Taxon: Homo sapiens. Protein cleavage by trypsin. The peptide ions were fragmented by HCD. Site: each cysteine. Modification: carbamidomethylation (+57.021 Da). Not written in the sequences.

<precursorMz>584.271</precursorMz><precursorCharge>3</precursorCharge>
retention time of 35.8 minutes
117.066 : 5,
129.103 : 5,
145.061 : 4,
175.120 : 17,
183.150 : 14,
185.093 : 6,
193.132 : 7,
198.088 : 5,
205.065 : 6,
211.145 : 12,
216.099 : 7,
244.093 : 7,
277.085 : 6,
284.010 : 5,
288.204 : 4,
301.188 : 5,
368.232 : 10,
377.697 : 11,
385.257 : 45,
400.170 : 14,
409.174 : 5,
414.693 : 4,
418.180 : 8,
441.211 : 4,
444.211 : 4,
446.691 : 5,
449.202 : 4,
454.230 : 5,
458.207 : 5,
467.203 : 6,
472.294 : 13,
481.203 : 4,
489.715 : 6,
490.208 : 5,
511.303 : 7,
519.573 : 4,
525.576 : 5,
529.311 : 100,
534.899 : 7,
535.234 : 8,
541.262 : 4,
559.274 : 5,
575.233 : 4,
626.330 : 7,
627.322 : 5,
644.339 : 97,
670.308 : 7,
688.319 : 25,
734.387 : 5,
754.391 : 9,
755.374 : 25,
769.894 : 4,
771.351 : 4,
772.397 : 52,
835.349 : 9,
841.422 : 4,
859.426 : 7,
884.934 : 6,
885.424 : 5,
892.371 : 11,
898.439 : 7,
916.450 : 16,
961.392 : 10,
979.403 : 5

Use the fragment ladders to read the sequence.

The neutral mass is 1749.791 Da for the 3+ precursor at m/z 584.271.

We read the y series from the C-terminus, starting from water plus a proton (19.018):
y1 175.120: +156.102 = R
y2 288.204: +113.084 = L/I
y3 385.257: +97.053 = P
y4 472.294: +87.037 = S
y5 529.311: +57.017 = G
y6 644.339: +115.028 = D
y7 772.397: +128.058 = Q
y8 859.426: +87.029 = S
y9 916.450: +57.024 = G
Final y -> MH+: 834.35 = a stretch of undetermined residues

With a proton (1.007) as the starting point, the b ladder from the N-terminus reads:
b2 211.145: +210.138 = a mass that would fit L/I + P
b ion 559.274: +348.129 = a stretch of undetermined residues
b ion 688.319: +129.045 = E
b ion 835.349: +147.030 = M(+15.99)
b ion 892.371: +57.022 = G
b ion 979.403: +87.032 = S

That gives <gap 210.138><gap 348.129>EM[Oxidation]GSQDGSPLR; these steps do not settle the rest. I and L are not distinguished.

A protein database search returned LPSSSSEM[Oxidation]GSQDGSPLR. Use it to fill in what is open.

210.138 = LP (calculated 210.137)
348.129 = SSSS (calculated 348.128)
Calculated mass 1749.784 Da; observed 1749.791 Da.

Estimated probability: 0.98
Peak identities:
117.066 int. GS-CO
145.061 int. GS
175.120 y1
183.150 a2
185.093 int. PS
193.132 y3++
198.088 int. SQ-H2O
205.065 int. M[Oxidation]G
211.145 b2
216.099 int. SQ
244.093 int. QD
277.085 int. EM[Oxidation]
288.204 y2
368.232 y3-NH3
377.697 y7-H2O++
385.257 y3
454.230 b5-H2O
472.294 y4
511.303 y5-H2O
529.311 y5
541.262 b6-H2O
559.274 b6
575.233 int. PSSSSE
626.330 y6-H2O
644.339 y6
670.308 b7-H2O
688.319 b7
754.391 y7-H2O
755.374 y7-NH3
771.351 b8-CH4SO
772.397 y7
835.349 b8
841.422 y8-H2O
859.426 y8
892.371 b9
898.439 y9-H2O
916.450 y9
961.392 b10-H2O
979.403 b10